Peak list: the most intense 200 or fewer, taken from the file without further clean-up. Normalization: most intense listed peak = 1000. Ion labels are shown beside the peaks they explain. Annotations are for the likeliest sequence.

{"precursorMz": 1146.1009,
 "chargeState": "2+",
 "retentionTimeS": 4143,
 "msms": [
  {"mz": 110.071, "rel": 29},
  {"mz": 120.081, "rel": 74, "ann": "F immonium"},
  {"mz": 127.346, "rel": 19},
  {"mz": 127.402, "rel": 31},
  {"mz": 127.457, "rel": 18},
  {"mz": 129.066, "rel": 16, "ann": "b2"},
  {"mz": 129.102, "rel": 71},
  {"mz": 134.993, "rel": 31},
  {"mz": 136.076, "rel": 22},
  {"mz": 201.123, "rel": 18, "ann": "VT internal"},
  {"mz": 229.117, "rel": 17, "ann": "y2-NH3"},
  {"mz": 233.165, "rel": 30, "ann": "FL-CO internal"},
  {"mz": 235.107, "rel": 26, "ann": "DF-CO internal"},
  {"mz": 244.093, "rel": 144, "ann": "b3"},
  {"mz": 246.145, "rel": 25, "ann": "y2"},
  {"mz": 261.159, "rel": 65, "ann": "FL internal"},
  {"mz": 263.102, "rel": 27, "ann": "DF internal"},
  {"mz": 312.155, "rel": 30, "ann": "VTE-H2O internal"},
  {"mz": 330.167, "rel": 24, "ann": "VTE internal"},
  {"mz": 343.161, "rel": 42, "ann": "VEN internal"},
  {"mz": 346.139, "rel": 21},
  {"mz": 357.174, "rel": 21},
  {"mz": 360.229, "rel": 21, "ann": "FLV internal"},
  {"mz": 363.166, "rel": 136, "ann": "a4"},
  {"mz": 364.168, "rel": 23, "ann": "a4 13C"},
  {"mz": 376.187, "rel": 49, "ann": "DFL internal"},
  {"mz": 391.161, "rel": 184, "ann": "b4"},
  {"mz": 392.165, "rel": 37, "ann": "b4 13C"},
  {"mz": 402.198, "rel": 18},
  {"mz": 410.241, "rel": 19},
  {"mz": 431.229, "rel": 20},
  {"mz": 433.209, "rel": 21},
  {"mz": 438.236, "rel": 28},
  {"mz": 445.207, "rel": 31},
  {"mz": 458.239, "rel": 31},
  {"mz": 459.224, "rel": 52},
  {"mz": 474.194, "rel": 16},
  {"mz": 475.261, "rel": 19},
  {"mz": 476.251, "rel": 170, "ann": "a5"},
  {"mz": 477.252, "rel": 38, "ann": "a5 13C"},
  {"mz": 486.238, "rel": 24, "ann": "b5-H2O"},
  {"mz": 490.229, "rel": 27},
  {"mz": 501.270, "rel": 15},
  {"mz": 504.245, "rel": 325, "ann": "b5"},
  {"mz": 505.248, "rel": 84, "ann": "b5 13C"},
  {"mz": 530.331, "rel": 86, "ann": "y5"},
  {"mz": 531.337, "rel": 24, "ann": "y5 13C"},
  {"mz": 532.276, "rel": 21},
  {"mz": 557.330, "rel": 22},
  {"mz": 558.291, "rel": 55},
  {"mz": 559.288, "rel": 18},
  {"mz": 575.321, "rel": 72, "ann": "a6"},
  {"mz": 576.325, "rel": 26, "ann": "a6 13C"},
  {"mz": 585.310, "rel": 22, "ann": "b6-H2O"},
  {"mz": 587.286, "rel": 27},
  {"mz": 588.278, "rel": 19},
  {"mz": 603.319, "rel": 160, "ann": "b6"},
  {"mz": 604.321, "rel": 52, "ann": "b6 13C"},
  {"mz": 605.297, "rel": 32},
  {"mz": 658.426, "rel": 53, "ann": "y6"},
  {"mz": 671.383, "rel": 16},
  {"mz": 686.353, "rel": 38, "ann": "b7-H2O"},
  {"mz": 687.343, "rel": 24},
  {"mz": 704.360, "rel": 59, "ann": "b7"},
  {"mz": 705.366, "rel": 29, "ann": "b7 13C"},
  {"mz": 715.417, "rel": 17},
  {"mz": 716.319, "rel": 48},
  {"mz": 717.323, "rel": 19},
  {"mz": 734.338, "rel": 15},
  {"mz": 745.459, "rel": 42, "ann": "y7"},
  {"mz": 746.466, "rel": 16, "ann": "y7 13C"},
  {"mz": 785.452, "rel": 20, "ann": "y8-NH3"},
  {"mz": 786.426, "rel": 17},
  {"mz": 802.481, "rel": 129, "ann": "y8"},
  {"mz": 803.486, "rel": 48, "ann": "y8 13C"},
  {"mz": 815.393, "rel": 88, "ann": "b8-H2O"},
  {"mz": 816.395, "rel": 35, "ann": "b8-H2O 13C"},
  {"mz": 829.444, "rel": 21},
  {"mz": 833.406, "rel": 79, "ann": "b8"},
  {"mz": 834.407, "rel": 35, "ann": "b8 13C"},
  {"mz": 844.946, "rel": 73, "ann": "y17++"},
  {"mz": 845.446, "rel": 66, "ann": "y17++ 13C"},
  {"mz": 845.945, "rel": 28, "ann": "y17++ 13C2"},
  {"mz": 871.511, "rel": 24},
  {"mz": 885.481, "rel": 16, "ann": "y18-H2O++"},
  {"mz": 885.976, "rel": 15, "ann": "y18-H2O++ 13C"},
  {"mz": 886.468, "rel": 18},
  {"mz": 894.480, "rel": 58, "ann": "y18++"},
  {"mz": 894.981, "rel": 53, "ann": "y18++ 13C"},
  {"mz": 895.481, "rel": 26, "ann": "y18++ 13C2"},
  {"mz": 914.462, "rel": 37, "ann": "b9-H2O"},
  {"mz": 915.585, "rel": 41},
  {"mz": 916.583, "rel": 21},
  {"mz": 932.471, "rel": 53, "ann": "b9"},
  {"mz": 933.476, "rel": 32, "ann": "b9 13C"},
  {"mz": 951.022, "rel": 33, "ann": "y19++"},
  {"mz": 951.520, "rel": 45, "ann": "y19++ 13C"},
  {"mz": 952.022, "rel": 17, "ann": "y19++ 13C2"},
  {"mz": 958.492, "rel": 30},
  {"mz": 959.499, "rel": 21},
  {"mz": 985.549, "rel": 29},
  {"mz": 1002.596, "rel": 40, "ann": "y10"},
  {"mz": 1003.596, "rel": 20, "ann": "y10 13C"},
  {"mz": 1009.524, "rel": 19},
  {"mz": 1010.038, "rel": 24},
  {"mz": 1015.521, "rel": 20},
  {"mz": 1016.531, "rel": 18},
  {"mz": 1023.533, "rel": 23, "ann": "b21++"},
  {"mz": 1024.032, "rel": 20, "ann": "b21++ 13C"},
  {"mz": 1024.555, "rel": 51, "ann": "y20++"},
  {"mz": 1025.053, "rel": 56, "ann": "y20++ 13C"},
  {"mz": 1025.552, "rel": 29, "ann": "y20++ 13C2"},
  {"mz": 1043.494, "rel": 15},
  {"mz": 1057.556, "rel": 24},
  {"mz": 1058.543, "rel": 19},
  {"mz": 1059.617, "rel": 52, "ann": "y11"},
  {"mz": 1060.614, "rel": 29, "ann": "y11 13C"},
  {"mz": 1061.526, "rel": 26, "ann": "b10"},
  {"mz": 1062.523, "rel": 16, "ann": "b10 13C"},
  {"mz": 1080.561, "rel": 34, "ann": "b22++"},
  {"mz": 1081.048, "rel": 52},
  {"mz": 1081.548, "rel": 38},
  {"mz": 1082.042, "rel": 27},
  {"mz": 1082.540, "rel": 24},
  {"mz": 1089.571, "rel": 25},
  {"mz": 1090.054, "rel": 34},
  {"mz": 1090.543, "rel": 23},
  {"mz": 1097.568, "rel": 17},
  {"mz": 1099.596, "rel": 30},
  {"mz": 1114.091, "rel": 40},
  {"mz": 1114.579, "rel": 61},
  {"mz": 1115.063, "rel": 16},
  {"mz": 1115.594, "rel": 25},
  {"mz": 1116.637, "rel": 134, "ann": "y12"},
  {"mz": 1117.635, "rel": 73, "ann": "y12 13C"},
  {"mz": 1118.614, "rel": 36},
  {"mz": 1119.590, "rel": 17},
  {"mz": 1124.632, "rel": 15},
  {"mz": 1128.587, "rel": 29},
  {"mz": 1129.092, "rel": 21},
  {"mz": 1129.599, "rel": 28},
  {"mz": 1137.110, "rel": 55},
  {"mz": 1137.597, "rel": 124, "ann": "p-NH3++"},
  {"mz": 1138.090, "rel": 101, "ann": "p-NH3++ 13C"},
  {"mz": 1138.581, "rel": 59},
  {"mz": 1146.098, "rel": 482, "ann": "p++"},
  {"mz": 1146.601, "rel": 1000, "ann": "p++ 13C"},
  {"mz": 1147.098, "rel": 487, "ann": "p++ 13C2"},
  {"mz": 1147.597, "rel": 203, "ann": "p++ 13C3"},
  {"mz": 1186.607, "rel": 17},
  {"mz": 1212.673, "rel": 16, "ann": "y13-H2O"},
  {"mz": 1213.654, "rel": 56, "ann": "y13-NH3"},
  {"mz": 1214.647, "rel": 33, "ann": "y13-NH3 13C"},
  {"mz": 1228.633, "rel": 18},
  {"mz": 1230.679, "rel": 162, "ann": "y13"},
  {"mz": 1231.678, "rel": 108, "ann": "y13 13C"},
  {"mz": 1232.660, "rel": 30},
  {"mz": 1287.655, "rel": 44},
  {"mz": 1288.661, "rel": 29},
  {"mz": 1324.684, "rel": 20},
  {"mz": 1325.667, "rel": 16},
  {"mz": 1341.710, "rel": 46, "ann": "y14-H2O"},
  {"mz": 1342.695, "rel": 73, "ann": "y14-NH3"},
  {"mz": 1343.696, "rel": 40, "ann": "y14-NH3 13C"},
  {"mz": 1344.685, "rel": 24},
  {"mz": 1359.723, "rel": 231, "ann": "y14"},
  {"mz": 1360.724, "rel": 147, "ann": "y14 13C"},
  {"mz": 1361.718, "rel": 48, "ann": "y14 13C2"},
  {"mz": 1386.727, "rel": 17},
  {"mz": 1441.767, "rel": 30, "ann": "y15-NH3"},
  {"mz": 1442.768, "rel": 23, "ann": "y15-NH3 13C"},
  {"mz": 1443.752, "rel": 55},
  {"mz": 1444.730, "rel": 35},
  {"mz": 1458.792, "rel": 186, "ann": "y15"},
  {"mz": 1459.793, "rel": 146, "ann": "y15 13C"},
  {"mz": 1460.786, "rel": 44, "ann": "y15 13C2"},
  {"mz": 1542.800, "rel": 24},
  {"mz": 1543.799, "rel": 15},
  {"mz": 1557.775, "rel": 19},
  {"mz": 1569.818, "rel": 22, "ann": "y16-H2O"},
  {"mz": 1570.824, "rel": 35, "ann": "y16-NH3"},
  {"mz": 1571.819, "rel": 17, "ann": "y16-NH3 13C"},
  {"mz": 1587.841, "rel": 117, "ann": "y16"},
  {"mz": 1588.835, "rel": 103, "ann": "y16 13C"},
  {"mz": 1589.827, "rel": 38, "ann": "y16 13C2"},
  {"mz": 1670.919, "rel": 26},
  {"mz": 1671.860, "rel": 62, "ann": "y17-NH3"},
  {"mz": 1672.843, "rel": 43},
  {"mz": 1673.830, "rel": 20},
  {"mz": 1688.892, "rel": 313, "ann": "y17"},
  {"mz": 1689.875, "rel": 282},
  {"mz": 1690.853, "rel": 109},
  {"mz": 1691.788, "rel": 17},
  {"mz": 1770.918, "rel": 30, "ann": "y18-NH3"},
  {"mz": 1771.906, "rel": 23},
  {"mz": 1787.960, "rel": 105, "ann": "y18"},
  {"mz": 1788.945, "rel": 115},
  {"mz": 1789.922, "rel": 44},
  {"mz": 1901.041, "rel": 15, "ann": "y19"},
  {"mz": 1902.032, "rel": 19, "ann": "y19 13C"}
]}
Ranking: {"GADFLVTEVENGGSLGSKKGVNL": "99%"}
Mods: none; Elemental formula: C99H163N27O35; Monoisotopic mass: 2290.1805 Da; Error: +2.9 ppm; Matched intensity: 74%; Backbone bonds with an ion: 18 of 22; Organism: Homo sapiens; Order not shown by the fragments: G1-A2, S14-L15, K19-V21

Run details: Species in the dataset: Escherichia coli and Homo sapiens. The sample: strain: A549; material: cells. No protease step here; the peptides were measured undigested. Run on Orbitrap Exploris 480, fragmented with HCD.